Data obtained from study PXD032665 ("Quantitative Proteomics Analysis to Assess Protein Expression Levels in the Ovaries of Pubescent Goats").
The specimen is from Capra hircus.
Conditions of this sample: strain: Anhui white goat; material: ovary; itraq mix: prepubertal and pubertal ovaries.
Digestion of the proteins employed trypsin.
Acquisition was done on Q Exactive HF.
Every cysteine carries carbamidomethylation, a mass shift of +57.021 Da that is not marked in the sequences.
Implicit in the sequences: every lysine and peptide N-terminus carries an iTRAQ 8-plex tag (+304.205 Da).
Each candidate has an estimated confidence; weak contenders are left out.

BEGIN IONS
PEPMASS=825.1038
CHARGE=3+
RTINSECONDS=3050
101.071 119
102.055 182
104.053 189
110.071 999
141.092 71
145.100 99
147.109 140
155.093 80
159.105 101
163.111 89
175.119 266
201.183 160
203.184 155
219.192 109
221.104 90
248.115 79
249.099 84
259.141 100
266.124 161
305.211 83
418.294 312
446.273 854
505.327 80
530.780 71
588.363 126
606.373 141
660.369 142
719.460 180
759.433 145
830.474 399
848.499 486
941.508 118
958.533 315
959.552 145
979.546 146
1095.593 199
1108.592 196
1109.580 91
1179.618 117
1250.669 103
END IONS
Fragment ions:
175.119 y1 +R
446.273 y4 +GLT
660.369 y6 +VD
759.433 y7 +V
830.474 y8 +A
958.533 y9 +Q
1095.593 y10 +H
418.294 b1 +L
505.327 b2 +S
606.373 b3 +T
719.460 b4 +L
848.499 b5 +E
979.546 b6 +M
1108.592 b7 +E
1179.618 b8 +A
1250.669 b9 +A
259.141 y2-NH3
941.508 y9-NH3
588.363 b3-H2O
266.124 internal QH
101.071 immonium Q
102.055 immonium E
104.053 immonium M
110.071 immonium H
305.211 tag ion
Candidate: LSTLEMEAAQHQAVVDGLTR (confident)
Chemical formula: C98[13C]7H177N30[15N]O35S
Calculated mass: 2472.2949 Da
Matched intensity: 80%
Backbone bonds with an ion: 16 of 19
Measured neutral mass: 2472.290 Da
Residues the ladder does not order: V15-D16, G17-T19